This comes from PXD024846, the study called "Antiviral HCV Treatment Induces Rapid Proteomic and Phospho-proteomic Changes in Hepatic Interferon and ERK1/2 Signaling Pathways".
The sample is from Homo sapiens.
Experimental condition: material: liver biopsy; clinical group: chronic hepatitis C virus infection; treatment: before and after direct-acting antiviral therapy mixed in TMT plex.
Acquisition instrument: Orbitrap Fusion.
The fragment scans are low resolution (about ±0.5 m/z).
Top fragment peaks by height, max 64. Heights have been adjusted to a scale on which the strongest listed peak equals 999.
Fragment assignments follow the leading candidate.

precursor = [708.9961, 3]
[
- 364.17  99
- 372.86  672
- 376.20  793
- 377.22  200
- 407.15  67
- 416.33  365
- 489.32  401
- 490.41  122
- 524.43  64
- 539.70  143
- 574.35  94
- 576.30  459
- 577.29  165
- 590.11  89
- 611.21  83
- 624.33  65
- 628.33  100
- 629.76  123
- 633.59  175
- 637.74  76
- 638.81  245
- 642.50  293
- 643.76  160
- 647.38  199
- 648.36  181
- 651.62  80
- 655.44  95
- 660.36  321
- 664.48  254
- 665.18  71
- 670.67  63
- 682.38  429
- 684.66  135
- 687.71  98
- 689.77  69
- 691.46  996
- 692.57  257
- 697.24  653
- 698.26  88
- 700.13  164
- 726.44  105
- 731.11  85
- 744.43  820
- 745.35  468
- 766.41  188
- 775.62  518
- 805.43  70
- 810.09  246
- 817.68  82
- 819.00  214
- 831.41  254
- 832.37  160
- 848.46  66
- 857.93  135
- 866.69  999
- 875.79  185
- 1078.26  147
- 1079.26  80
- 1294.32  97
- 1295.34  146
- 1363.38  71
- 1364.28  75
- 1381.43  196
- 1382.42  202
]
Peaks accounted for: 376.20 (y1 +K[+229.1629]) | 489.32 (y2 +L) | 576.30 (y3 +S) | 647.38 (y4 +A) | 744.43 (y5 +P) | 372.86 (y5++) | 831.41 (y6 +S) | 416.33 (y6++) | 524.43 (y8++ +SE) | 1078.26 (b8) | 539.70 (b8++) | 1294.32 (b10 +SE) | 1381.43 (b11 +S) | 691.46 (b11++) | 775.62 (b13++ +PA) | 819.00 (b14++ +S) | 875.79 (b15++ +L) | 670.67 (y11-H2O++) | 805.43 (y14-H3PO4++) | 574.35 (b9-H2O++) | 638.81 (b10-H2O++) | 1363.38 (b11-H2O) | 642.50 (b11-H3PO4++) | 682.38 (b11-H2O++) | 766.41 (b13-H2O++) | 624.33 (a4) | 726.44 (y5-H2O or b13-H3PO4++) | 377.22 (y1 iso1) | 490.41 (y2 iso1) | 577.29 (y3 iso1) | 745.35 (y5 iso1) | 832.37 (y6 iso1) | 1079.26 (b8 iso1) | 1364.28 (b11-H2O iso1) | 1382.42 (b11 iso1)
Ranked matches:
1) [+229.1629]-STSM[+15.9949]DS[+79.9663]GSSESPASLK[+229.1629]: 35%
2) [+229.1629]-STS[+79.9663]M[+15.9949]DSGSSESPASLK[+229.1629]: 35%
3) [+229.1629]-ST[+79.9663]SM[+15.9949]DSGSSESPASLK[+229.1629]: 10%
4) [+229.1629]-S[+79.9663]TSM[+15.9949]DSGSSESPASLK[+229.1629]: 10%
Protein match: Intersectin-1 (ITSN1, Q15811)
Organism: Homo sapiens
Precursor neutral mass: 2123.966 Da